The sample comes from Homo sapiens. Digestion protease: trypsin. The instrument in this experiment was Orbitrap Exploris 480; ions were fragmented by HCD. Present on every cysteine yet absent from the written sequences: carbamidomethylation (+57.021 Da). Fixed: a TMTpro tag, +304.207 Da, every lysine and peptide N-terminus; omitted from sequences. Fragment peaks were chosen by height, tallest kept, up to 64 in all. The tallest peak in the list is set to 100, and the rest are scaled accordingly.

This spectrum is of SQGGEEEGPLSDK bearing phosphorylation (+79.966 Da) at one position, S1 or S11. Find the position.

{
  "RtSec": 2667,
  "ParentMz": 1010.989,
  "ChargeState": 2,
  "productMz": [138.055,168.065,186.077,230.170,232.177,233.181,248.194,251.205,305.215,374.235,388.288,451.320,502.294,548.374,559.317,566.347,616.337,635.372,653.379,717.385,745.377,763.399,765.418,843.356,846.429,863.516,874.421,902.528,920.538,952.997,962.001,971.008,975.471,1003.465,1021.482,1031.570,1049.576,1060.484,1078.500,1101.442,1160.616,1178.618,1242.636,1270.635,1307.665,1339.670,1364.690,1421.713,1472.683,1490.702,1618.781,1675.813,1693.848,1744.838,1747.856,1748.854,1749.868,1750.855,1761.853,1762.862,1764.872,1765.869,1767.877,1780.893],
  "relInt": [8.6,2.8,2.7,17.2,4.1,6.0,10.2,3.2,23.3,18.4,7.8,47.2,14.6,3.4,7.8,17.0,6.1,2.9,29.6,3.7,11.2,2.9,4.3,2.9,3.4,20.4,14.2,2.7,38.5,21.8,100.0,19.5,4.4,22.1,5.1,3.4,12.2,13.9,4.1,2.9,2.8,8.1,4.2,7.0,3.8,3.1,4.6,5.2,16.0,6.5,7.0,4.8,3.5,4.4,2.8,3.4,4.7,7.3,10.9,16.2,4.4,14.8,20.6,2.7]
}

S1 fits y3 at 653.379, y5 at 863.516 and y6 at 920.538; the alternative, S11, fails to. S1 carries the modification: S(ph)QGGEEEGPLSDK.

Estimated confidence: 0.99
Identified fragments: intact tag at 305.215 | y1 at 451.320 | b2-H3PO4 at 502.294 | b3-H3PO4 at 559.317 | y2 at 566.347 | b4-H3PO4 at 616.337 | y3-H2O at 635.372 | y3 at 653.379 | b5-H3PO4 at 745.377 | b5 at 843.356 | y5 at 863.516 | b6-H3PO4 at 874.421 | y6-H2O at 902.528 | y6 at 920.538 | prec-H3PO4++ at 962.001 | b7-H3PO4 at 1003.465 | y7-H2O at 1031.570 | y7 at 1049.576 | b8-H3PO4 at 1060.484 | b7 at 1101.442 | y8-H2O at 1160.616 | y8 at 1178.618 | b10-H3PO4 at 1270.635 | y9 at 1307.665 | y10 at 1364.690 | y11 at 1421.713 | b12-H3PO4 at 1472.683